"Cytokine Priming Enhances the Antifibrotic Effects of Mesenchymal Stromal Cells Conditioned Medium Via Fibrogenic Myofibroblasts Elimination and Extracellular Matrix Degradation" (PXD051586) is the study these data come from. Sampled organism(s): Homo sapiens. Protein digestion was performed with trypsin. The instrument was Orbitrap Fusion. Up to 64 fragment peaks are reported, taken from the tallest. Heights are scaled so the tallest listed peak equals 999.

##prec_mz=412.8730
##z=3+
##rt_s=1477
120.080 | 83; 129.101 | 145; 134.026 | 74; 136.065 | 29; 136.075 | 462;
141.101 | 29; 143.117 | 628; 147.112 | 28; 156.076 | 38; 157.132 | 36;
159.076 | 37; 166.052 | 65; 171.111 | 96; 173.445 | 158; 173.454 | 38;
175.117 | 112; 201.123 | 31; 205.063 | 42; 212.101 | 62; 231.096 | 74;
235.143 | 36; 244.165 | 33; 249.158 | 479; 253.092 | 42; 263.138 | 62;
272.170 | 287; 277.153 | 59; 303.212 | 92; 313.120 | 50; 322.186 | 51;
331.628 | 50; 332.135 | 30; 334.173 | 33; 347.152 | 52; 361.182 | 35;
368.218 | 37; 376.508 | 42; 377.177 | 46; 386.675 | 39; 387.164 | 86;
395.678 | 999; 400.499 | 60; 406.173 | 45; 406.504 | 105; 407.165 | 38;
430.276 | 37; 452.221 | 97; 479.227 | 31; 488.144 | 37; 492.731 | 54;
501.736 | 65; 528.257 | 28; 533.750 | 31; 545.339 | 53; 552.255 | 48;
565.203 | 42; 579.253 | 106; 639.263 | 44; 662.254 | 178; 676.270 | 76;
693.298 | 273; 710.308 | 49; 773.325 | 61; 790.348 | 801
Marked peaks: 129.101 y1-H2O, 136.075 imm Y, 143.117 a2, 147.112 y1, 171.111 b2, 212.101 internal PN, 235.143 internal VY-CO, 249.158 internal YL-CO, 263.138 internal VY, 277.153 internal YL, 303.212 y2, 334.173 b3, 347.152 y5++, 386.675 y6-H2O++, 387.164 y6-NH3++, 395.678 y6++, 452.221 y7++, 488.144 internal PNC[Carboxymethyl]D, 533.750 y8++, 579.253 y4, 676.270 y5-NH3, 693.298 y5, 773.325 y6-NH3, 790.348 y6
ID: AVYLPNC[Carboxymethyl]DRK
Assignment confidence: 0.99
Molecular formula: C53H85N15O17S
Theoretical neutral mass: 1235.5969 Da
Precursor mass error: +0.3 ppm
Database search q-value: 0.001
Organism: Homo sapiens
Order taken from the database: A1-V2, C7-D8